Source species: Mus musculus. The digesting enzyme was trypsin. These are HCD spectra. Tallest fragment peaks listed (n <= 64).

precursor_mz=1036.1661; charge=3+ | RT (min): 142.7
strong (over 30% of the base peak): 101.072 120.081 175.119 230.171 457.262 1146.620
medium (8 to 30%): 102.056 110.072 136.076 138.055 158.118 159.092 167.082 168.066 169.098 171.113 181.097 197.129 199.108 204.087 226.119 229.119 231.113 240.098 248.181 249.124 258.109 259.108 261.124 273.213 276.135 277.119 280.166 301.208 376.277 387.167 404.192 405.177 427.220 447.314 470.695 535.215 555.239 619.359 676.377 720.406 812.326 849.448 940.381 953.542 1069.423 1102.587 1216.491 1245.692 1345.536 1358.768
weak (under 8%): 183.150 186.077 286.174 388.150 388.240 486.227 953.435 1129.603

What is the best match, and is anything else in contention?
(tmt)-ASS(ph)PC(cam)QEFEQFQIVPTVETPYLAR - 98%

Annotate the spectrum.
101.072 (imm. Q); 102.056 (imm. E); 120.081 (imm. F); 136.076 (imm. Y); 171.113 (internal PT-CO); 175.119 (y1); 181.097 (internal PT-H2O); 197.129 (internal VP); 199.108 (internal PT); 229.119 (internal VE); 230.171 (whole tag); 240.098 (internal QE-H2O); 249.124 (internal EF-CO); 258.109 (internal QE); 259.108 (internal EF-H2O); 261.124 (internal PY); 273.213 (a1); 276.135 (internal QF); 277.119 (internal EF); 301.208 (b1); 387.167 (internal QEF-H2O); 388.240 (b2); 404.192 (internal QFQ); 405.177 (internal QEF); 427.220 (internal PTVE); 457.262 (b3-H3PO4); 555.239 (b3); 619.359 (y5); 720.406 (y6); 812.326 (b5); 849.448 (y7); 940.381 (b6); 1069.423 (b7); 1146.620 (y10); 1216.491 (b8); 1245.692 (y11); 1345.536 (b9); 1358.768 (y12)